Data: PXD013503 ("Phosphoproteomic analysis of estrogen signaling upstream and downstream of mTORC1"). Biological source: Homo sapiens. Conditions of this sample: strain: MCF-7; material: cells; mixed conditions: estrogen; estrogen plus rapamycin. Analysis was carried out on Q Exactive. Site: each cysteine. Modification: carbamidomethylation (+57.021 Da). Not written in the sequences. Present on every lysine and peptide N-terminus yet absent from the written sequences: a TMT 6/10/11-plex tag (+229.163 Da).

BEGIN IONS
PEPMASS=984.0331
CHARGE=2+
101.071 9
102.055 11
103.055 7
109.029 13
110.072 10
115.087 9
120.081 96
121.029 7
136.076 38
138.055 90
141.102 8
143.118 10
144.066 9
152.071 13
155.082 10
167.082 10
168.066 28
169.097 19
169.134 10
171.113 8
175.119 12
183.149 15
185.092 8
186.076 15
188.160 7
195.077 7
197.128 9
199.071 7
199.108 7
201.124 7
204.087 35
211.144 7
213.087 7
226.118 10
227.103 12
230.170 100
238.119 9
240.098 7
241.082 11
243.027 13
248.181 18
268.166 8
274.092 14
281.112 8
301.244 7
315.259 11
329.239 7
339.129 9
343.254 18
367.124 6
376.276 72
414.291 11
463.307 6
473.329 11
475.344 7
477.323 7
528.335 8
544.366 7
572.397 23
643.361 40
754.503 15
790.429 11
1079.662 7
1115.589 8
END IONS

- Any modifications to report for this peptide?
  Modified: yes (phosphorylation on S10).

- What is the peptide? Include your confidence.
  LANDFPLDLS(+79.97)PVK - 0.99

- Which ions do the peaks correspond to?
  230.170 cleaved tag; 120.081 imm F; 376.276 y1; 643.361 b4; 572.397 y3; 343.254 b1; 754.503 y5-98; 790.429 b5; 315.259 a1; 414.291 b2; 528.335 b3; 1115.589 b8; 475.344 y2; 1079.662 y8-98

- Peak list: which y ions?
  y1, y2 and y3.